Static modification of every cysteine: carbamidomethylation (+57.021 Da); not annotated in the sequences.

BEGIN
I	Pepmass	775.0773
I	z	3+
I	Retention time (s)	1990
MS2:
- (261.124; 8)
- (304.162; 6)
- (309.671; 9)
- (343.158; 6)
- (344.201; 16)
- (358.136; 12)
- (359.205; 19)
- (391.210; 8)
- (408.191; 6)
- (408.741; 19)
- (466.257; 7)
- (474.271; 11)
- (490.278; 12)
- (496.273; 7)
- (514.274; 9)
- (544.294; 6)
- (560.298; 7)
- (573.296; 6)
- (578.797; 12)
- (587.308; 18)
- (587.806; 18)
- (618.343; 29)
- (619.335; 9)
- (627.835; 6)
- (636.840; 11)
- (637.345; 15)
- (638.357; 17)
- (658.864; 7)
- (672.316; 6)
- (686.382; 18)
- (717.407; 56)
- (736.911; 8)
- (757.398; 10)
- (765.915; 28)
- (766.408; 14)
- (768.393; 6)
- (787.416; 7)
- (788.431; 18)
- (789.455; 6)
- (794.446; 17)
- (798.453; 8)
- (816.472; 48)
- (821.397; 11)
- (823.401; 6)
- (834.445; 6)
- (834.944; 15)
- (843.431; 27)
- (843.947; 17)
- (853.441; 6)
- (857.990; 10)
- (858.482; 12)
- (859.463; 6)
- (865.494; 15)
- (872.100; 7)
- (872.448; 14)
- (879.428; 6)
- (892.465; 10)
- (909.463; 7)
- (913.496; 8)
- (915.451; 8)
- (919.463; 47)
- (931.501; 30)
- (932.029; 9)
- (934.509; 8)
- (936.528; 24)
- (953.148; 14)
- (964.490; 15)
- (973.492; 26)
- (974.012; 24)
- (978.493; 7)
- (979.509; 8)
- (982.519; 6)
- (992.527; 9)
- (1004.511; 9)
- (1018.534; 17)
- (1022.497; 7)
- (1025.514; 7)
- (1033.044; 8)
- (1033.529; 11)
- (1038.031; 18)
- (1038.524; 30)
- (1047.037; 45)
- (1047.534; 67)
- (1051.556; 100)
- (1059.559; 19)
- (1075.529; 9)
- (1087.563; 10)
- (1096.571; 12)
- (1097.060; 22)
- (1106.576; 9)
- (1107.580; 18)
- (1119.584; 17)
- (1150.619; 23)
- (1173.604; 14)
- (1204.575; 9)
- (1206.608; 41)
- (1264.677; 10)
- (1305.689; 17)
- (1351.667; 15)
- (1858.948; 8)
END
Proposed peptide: HPGVVQVVDQNVDAARPYFVL
ID confidence: 99%
Next best: none close
PTMs: none | Calculated mass: 2322.2121 Da | Precursor mass error: -0.9 ppm | Share of listed intensity explained: 55% | Bond coverage: 16 of 20 | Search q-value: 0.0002 | Source protein: Serine-threonine protein kinase (MXAN_1088, Q1DDC5) | Taxon: Myxococcus xanthus | Precursor neutral mass: 2322.210 Da | Termini: one end was not made by the enzyme | Order not shown by the fragments: H1-V4, P17-Y18
Fragment assignments: 261.124 -> int PY, 309.671 -> b6++, 358.136 -> int DQN, 359.205 -> b7++, 391.210 -> b4, 408.191 -> int PYF, 408.741 -> b8++, 466.257 -> b9++, 490.278 -> b5, 578.797 -> b11-NH3++, 587.308 -> b11++, 587.806 -> b11++ 13C, 618.343 -> b6, 627.835 -> b12-H2O++, 636.840 -> b12++, 637.345 -> b12++ 13C, 638.357 -> y5, 717.407 -> b7, 794.446 -> y6, 798.453 -> b8-H2O, 816.472 -> b8, 834.445 -> b16-H2O++, 843.431 -> b16++, 853.441 -> y15++, 865.494 -> y7, 913.496 -> b9-H2O, 931.501 -> b9, 936.528 -> y8, 964.490 -> b18-H2O++, 973.492 -> b18++, 1038.031 -> b19-H2O++, 1038.524 -> b19-NH3++, 1047.037 -> b19++, 1047.534 -> b19++ 13C, 1051.556 -> y9, 1059.559 -> b10, 1087.563 -> b20-H2O++, 1096.571 -> b20++, 1150.619 -> y10, 1173.604 -> b11, 1264.677 -> y11

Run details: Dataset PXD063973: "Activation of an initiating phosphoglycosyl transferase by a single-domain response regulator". The sample is from Myxococcus xanthus DK 1622. The proteins underwent trypsin digestion. Acquisition: HCD on Orbitrap Exploris 480.